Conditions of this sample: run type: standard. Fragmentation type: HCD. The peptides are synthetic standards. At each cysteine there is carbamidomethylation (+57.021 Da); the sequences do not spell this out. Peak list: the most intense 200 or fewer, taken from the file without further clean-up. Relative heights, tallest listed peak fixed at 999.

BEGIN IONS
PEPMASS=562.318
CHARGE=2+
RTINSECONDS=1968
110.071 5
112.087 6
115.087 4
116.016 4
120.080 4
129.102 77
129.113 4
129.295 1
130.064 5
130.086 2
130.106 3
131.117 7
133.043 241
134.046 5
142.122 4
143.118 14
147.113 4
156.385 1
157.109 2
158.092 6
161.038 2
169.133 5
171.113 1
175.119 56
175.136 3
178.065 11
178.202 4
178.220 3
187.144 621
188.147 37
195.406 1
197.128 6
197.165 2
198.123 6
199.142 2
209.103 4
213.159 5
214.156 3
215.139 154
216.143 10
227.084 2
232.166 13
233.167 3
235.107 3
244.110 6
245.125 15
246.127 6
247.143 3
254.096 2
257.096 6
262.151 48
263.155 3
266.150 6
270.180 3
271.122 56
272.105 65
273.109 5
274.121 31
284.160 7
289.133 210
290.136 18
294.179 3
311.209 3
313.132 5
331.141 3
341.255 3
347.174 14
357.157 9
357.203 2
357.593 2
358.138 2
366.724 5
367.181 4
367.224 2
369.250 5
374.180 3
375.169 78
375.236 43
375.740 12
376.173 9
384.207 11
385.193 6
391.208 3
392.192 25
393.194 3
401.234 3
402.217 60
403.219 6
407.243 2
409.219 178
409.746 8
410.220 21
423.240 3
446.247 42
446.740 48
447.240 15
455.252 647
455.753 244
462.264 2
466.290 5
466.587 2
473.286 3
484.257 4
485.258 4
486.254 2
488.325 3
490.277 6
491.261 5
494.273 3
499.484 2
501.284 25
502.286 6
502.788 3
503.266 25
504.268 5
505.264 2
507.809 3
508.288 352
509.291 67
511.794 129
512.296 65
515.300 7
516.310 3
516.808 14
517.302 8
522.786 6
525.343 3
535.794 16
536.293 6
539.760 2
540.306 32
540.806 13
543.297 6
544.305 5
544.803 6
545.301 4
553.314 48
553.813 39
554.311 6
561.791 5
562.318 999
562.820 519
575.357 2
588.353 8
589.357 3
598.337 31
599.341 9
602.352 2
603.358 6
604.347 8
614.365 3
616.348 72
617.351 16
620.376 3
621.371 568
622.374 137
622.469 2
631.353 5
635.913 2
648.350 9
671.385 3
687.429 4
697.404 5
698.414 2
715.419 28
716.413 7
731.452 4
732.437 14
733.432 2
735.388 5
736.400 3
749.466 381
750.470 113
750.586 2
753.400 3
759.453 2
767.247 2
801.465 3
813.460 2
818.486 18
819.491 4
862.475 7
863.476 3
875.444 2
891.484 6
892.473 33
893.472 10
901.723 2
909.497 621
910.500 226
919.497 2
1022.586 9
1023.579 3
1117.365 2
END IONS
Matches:
  TLCKLVFSR [confident, 99%]
Modified residues: only the fixed ones; Chemical formula: C50H86N14O13S; Bond coverage: 8 of 8; Neutral mass: 1122.621 Da; Order not shown by the fragments: none
Assignments:
112.087	imm(R-NH3)
120.080	imm(F)
129.113	imm(R)
133.043	imm(C(cam))
134.046	imm(C(cam)) isotope
157.109	y1-H2O
158.092	y1-NH3
175.119	y1
187.144	a2
188.147	a2 isotope
197.128	b2-H2O
213.159	internal LV
215.139	b2
216.143	b2 isotope
235.107	internal FS
245.125	y2-NH3
246.127	internal LC-CO
247.143	internal VF
262.151	y2
263.155	y2 isotope
274.121	internal LC
289.133	internal CK
290.136	internal CK isotope
341.255	internal KLV
347.174	a3
357.157	b3-H2O
366.724	y6-NH3 2+
367.224	y6-NH3 2+ isotope
375.169	b3
375.236	y6 2+
375.740	y6 2+ isotope
376.173	b3 isotope
391.208	y3-H2O
392.192	y3-NH3
393.194	y3-NH3 isotope
402.217	internal LCK
403.219	internal LCK isotope
409.219	y3
410.220	y3 isotope
446.247	y7-H2O 2+
446.740	y7-NH3 2+
447.240	y7-NH3 2+ isotope
455.252	y7 2+
455.753	y7 2+ isotope
485.258	b4-H2O
488.325	internal KLVF
490.277	y4-H2O
491.261	y4-NH3
501.284	internal CKLV
502.286	internal CKLV isotope
503.266	b4
504.268	b4 isotope
508.288	y4
509.291	y4 isotope
511.794	y8 2+
512.296	y8 2+ isotope
515.300	internal LCKL
553.314	p-H2O 2+
553.813	p-H2O 2+ isotope
554.311	p-H2O 2+ 2nd isotope
562.318	p 2+
562.820	p 2+ isotope
588.353	a5
589.357	a5 isotope
598.337	b5-H2O
599.341	b5-H2O isotope
603.358	y5-H2O
604.347	y5-NH3
616.348	b5
617.351	b5 isotope
621.371	y5
622.374	y5 isotope
697.404	b6-H2O
698.414	b6-H2O isotope
715.419	b6
731.452	y6-H2O
732.437	y6-NH3
749.466	y6
750.470	y6 isotope
891.484	y7-H2O
892.473	y7-NH3
893.472	y7-NH3 isotope
909.497	y7
910.500	y7 isotope
1022.586	y8